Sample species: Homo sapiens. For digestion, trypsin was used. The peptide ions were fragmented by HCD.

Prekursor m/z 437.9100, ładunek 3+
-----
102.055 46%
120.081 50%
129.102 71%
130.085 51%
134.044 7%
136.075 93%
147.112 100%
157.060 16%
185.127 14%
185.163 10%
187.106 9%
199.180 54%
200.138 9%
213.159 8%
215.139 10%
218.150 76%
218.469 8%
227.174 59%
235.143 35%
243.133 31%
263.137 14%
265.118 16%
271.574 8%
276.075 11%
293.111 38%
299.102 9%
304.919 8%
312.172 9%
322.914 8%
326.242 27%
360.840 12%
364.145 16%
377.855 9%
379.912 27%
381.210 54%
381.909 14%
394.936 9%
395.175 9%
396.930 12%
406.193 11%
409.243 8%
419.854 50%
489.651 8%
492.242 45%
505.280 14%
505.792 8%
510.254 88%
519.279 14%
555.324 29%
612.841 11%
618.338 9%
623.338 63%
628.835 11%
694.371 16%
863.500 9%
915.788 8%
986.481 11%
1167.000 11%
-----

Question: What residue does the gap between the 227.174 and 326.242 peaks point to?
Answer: The separation is 99.068, consistent with valine (V) at residue mass 99.068.

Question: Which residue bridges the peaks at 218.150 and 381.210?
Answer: Taking the difference yields 163.060, in agreement with tyrosine (Y), residue mass 163.063.

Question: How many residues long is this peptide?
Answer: Residues: 11.

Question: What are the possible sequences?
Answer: LLVYEALEYAK (firm, 99%)

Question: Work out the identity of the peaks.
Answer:
  147.112 y1
  218.150 y2
  381.210 y3
  510.254 y4
  623.338 y5
  312.172 y5^2+
  694.371 y6
  986.481 y8
  227.174 b2
  326.242 b3
  129.102 y1-H2O
  130.085 y1-NH3
  200.138 y2-H2O
  492.242 y4-H2O
  199.180 a2
  185.127 int AL
  185.163 int LV-CO
  213.159 int LV
  215.139 int LE-CO
  235.143 int VY-CO
  243.133 int LE
  263.137 int VY
  265.118 int YE-CO
  293.111 int YE
  406.193 int LEY
  102.055 imm(E)
  136.075 imm(Y)

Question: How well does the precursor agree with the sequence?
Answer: The calculated m/z comes out at 437.9113, for an error of -3.1 ppm.

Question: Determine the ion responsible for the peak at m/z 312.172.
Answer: The annotation at m/z 312.172 is y5^2+, which stands for the last 5 residues (LEYAK), charge 2+.